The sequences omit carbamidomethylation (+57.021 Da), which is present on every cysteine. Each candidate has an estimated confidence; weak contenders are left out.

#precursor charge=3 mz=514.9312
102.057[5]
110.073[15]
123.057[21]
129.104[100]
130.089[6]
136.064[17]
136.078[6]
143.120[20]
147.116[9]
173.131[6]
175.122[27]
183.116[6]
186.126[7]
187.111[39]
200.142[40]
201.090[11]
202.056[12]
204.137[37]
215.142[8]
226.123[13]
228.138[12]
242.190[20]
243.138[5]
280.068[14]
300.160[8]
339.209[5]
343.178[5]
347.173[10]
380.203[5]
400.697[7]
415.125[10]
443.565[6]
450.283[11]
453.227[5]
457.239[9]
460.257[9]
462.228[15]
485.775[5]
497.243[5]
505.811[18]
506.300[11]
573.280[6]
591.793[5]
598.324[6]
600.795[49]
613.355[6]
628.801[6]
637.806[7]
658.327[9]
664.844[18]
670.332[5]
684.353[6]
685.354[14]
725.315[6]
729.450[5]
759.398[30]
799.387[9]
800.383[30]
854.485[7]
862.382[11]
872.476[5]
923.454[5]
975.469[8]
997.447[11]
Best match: DVKPQIHENYDGK (0.99)
Mods: none
Monoisotopic mass: 1541.7474 Da
Precursor mass error: +15.8 ppm
Matched intensity: 39%
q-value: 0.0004
From protein: Peptidase T (pepT, A0A1D2LGF3)
Location: 88-100
Species: Brochothrix thermosphacta
Measured neutral mass: 1541.772 Da
Marked peaks:
129.104	y1-H2O
600.795	y10(2+)
187.111	a2
204.137	y2
664.844	y11(2+)
110.073	immonium H
862.382	y7
147.116	y1
975.469	y8
186.126	y2-H2O
725.315	y6
130.089	y1-NH3
443.565	y11(3+)
136.078	immonium Y
591.793	y10-H2O(2+)
339.209	int PQI
102.057	immonium E
670.332	b11(2+)

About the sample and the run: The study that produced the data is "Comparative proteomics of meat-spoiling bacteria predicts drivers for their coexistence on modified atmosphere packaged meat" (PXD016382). Experimental condition: material: bacterial cells; medium: meat simulation medium; time: exponential growth phase. Proteolysis was carried out with trypsin. Fragmentation: HCD; instrument: Q Exactive HF-X.